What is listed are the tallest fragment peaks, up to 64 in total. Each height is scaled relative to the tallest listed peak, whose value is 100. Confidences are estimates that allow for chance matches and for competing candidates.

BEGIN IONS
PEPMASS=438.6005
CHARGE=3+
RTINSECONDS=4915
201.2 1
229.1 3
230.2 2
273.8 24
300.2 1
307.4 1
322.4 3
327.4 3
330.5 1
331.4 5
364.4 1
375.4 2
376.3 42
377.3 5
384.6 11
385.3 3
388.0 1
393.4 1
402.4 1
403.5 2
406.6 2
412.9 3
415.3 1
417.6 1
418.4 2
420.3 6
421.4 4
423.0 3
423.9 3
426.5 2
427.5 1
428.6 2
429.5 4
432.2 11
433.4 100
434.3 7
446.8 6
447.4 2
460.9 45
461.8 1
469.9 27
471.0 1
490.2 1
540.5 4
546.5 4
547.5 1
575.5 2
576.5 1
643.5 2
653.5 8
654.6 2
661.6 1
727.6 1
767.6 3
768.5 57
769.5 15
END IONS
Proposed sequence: [TMT6plex]-FYLDIGK[TMT6plex] (low); [TMT6plex]-FYLDLGK[TMT6plex] (low)
These differ only by I and L, which have the same mass.
Precursor neutral mass: 1312.780 Da
Explained peaks for the first candidate:
273.8 y3 2+
331.4 y4 2+
376.3 y1
384.6 b4 2+
432.2 b5-H2O 2+
433.4 y2
434.3 y2 isotope
540.5 b2
546.5 y3
547.5 y3 isotope
653.5 b3
654.6 b3 isotope
768.5 b4
769.5 b4 isotope

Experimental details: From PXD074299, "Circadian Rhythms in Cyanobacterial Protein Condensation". The sample was taken from Synechococcus elongatus PCC 7942 = FACHB-805. Pellet and supernatant proteins chloroform-methanol extracted, trypsin digested, TMT labelled and fractionated; nano C18 Reprosil column, 180 min ACN gradient, Orbitrap Fusion Lumos DDA top20 HCD. Recorded for this sample: strain: PCC 7942; time: dusk; extract: insoluble pellet fraction. Digested with trypsin. The fragmentation method was CID, and the measurements were made on Orbitrap Fusion Lumos. The fragment scans are low resolution (about ±0.5 m/z).